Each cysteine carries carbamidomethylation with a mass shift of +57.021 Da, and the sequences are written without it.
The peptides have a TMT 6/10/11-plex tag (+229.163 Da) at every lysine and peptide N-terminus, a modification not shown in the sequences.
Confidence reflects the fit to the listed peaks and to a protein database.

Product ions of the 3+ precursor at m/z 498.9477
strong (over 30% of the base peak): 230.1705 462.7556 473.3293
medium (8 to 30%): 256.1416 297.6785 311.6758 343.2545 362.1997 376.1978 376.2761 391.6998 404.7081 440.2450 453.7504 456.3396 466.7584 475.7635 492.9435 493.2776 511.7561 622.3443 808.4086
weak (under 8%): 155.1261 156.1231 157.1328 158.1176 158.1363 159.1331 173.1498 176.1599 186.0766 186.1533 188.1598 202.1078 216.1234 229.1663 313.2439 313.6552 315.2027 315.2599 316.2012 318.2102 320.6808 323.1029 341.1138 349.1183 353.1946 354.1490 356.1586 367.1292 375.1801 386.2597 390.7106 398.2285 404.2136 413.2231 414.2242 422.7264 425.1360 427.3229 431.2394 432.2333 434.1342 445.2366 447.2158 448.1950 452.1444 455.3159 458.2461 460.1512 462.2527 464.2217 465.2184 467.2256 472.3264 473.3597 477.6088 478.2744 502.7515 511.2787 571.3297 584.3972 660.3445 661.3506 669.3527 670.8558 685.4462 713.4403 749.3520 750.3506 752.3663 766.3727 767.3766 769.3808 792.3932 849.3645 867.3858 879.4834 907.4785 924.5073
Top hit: unassigned

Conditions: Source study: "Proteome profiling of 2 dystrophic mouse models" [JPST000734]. The sample was obtained from Mus musculus. The sample: strain: C57BL/6 background; material: tibialis anterior muscle; health: mixed: healthy and Duchenne muscular dystrophy models; time: 80 weeks of age; multiplexed genotypes: wild type, mdx, mdx52 (3 mice each); fraction: IEF fraction 43. The protein sample was treated with trypsin for digestion. Instrument: Q Exactive, HCD.